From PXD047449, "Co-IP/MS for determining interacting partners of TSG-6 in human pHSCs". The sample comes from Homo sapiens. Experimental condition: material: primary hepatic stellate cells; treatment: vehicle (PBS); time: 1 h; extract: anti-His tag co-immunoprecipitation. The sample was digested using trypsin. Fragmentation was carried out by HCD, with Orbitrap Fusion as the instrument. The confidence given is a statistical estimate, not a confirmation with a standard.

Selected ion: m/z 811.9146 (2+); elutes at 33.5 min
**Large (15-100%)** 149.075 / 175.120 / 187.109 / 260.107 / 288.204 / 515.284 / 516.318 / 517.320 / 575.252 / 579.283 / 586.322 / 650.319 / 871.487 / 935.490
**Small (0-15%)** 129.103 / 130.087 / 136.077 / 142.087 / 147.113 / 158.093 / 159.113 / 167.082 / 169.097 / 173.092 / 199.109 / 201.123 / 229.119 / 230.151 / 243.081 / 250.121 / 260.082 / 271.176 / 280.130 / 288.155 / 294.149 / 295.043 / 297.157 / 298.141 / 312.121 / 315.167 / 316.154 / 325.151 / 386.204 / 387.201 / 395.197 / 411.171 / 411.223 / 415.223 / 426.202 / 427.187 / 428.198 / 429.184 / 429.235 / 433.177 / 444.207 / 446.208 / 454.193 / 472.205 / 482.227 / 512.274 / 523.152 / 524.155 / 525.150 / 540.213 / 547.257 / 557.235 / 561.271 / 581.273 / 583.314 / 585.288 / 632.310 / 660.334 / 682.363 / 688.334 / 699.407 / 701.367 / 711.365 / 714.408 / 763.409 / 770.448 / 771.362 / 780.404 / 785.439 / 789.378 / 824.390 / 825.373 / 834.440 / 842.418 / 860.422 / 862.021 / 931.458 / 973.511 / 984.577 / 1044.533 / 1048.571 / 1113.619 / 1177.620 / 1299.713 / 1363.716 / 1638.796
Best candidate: MQK(+58.01)EITALAPSTM(+15.99)K 75%; or something else 25%
Peak identities: [(129.10, "y1-H2O"), (130.09, "y1-NH3"), (147.11, "y1"), (230.15, "y2-CH4SO"), (243.08, "b2-NH3"), (260.11, "b2"), (294.15, "y2"), (395.20, "y3"), (411.22, "K(+58.01)EI-H2O internal"), (415.22, "EITA internal"), (426.20, "QK(+58.01)E-H2O internal"), (428.20, "b3-H2O"), (429.18, "b3-NH3"), (429.24, "K(+58.01)EI internal"), (433.18, "PSTM(+15.99) internal"), (444.21, "QK(+58.01)E internal"), (446.21, "b3"), (482.23, "y4"), (515.28, "y5-CH4SO"), (547.26, "a4"), (557.24, "b4-H2O"), (561.27, "y5-H2O"), (575.25, "b4"), (579.28, "y5"), (586.32, "y6-CH4SO"), (632.31, "y6-H2O"), (650.32, "y6"), (682.36, "y12++"), (688.33, "b5"), (699.41, "y7-CH4SO"), (763.41, "y7"), (789.38, "b6"), (834.44, "y8"), (842.42, "b7-H2O"), (860.42, "b7"), (871.49, "y9-CH4SO"), (935.49, "y9"), (973.51, "b8"), (984.58, "y10-CH4SO"), (1044.53, "b9"), (1048.57, "y10"), (1113.62, "y11-CH4SO"), (1177.62, "y11"), (1299.71, "y12-CH4SO"), (1363.72, "y12")]